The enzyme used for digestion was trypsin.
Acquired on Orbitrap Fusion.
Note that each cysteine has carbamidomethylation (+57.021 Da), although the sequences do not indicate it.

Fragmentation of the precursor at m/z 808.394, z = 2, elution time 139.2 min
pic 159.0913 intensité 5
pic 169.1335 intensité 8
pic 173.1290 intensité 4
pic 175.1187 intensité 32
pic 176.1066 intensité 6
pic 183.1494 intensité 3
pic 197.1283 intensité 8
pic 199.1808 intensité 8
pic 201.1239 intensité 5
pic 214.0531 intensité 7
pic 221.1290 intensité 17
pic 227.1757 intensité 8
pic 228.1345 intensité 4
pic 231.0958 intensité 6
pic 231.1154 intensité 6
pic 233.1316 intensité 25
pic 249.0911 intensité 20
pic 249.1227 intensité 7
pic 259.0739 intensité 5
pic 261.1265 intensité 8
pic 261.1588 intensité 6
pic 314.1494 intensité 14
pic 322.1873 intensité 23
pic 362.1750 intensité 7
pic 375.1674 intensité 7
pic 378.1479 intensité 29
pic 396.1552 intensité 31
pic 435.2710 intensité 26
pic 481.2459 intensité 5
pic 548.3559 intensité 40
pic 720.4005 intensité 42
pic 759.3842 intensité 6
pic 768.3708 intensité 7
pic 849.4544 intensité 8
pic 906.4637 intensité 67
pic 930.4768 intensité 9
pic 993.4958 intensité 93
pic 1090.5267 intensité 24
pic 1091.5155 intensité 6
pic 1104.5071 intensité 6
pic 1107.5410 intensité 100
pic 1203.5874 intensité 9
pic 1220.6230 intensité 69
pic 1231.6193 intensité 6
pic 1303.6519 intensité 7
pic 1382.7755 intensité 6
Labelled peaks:
  175.1187 y1
  221.1290 int. TF-CO
  249.0911 b2
  249.1227 int. TF
  261.1588 int. FL
  378.1479 b3-H2O
  396.1552 b3
  759.3842 b6
  906.4637 b7
  993.4958 b8
  1090.5267 y9-NH3
  1107.5410 y9
  1203.5874 y10-NH3
  1220.6230 y10
Putative peptide: M[+15.9949]TFLHLFSSHSHR
Match confidence: 0.99
Elemental formula: C72H106N22O19S | Intensity explained: 60% | Bond coverage: 7 of 12 | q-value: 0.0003 | Observed mass: 1614.773 Da | Order taken from the database: M1-T2, H5-L6, S9-H12